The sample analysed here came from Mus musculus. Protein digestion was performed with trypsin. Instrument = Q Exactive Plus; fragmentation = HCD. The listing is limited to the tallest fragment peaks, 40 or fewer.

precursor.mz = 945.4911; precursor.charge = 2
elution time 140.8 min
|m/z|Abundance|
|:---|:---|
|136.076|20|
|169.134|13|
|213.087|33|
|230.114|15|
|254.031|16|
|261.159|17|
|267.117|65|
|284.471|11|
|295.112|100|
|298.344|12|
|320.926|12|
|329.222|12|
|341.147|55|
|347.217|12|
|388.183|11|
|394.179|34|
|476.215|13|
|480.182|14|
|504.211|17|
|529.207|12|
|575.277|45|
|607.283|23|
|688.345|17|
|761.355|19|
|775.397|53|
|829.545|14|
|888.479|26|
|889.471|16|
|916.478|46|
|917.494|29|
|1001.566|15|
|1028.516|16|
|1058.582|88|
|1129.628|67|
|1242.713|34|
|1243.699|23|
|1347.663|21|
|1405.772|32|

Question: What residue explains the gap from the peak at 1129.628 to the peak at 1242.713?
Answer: Difference 113.085, in line with leucine or isoleucine (L/I) (residue mass 113.084).

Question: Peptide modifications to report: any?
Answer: No modifications to list.

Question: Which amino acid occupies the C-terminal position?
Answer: K = lysine.

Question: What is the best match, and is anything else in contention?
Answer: GSPDQYLAGLLSLAENNK
Confidence in the match: 99%

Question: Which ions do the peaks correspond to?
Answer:
136.076  immonium Y
261.159  y2
341.147  int. PDQ
504.211  int. PDQY
575.277  y5
761.355  b7
775.397  y7
888.479  y8
1001.566  y9
1058.582  y10
1129.628  y11
1242.713  y12
1405.772  y13

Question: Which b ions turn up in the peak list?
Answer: b7.

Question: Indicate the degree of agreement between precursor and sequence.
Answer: The m/z calculates to 945.4838, so the error is +7.7 ppm.